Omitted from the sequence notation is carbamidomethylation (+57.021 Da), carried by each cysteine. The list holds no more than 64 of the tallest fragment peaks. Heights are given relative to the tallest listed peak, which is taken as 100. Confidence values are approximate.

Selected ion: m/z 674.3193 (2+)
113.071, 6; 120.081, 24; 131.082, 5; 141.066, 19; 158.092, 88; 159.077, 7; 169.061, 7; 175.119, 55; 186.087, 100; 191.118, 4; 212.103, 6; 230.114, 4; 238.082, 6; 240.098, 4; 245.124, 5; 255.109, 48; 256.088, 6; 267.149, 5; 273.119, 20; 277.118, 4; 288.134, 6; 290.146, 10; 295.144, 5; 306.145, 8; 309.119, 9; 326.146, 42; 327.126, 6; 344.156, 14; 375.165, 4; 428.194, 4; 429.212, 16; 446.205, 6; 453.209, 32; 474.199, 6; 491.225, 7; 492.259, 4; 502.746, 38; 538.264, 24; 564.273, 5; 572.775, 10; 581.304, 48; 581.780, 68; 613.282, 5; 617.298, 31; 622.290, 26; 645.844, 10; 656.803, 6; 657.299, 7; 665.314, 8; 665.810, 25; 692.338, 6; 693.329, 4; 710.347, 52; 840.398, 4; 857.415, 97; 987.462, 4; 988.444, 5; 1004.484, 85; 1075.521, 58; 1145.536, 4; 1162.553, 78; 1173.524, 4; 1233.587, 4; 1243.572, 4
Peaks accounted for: F immonium at 120.08; internal-AS-CO at 131.08; internal-AS-H2O at 141.07; a(2) at 158.09; internal-AS at 159.08; b(2)-NH3 at 169.06; y(1) at 175.12; b(2) at 186.09; internal-ASA-H2O at 212.10; internal-ASA at 230.11; a(3) at 245.12; b(3)-H2O at 255.11; internal-FF-CO at 267.15; b(3) at 273.12; internal-FE at 277.12; internal-SAF-H2O at 288.13; y(2) at 290.15; internal-FF at 295.14; internal-SAF at 306.15; b(4)-H2O at 326.15; b(4)-NH3 at 327.13; b(4) at 344.16; y(6)²⁺ at 429.21; y(3) at 453.21; b(5)-NH3 at 474.20; b(5) at 491.23; y(7)²⁺ at 502.75; y(8)²⁺ at 538.26; y(4)-NH3 at 564.27; y(9)-H2O²⁺ at 572.78; y(4) at 581.30; y(9)²⁺ at 581.78; y(10)²⁺ at 617.30; parent-H2O²⁺ at 665.31; parent-NH3²⁺ at 665.81; y(5)-H2O at 692.34; y(5) at 710.35; y(6) at 857.42; y(7)-NH3 at 987.46; y(7) at 1004.48; y(8) at 1075.52; y(9)-NH3 at 1145.54; y(9) at 1162.55; b(10) at 1173.52; y(10) at 1233.59
Call: NASAFFEKYDR 99%
Formula: C61H86N16O19; Monoisotopic mass: 1346.6255 Da; Bond coverage: 10 of 10; Observed mass: 1346.624 Da; Stretches of unproven order: none

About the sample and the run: Conditions of this sample: run type: standard. The technique used to fragment the peptides was HCD. The peptides are synthetic standards.